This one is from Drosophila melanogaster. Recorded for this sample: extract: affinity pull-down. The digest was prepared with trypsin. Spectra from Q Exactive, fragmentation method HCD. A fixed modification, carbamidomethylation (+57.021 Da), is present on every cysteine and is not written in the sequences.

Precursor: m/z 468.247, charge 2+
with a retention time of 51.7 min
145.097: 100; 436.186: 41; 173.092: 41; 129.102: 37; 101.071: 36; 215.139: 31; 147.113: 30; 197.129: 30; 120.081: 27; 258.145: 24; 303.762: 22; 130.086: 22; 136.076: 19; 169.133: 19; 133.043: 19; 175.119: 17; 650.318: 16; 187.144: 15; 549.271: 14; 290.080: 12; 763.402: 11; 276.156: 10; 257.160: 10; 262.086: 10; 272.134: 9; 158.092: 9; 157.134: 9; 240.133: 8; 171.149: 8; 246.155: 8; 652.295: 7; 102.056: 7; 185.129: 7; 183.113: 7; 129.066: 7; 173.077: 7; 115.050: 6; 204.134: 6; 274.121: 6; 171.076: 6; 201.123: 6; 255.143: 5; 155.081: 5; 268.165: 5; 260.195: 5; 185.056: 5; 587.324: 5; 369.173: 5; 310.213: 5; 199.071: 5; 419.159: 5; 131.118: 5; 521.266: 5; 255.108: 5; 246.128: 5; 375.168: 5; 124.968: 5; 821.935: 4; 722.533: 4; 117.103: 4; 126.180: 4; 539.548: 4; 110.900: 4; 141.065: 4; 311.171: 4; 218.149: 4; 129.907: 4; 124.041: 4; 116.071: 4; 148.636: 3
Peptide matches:
#1 TALTLCEK | near certain, 99%
Theoretical neutral mass: 934.4794 Da; Measured neutral mass: 934.479 Da
Ions assigned:
- imm. E, 102.056
- y(1)-H2O, 129.102
- y(1)-NH3, 130.086
- imm. C(cam), 133.043
- a(2), 145.097
- y(1), 147.113
- b(2)-H2O, 155.081
- b(2), 173.092
- y(2)-H2O, 258.145
- b(3)-H2O, 268.165
- y(2), 276.156
- internal-TLC, 375.168
- y(3)-NH3, 419.159
- y(3), 436.186
- y(4), 549.271
- y(5), 650.318
- y(6), 763.402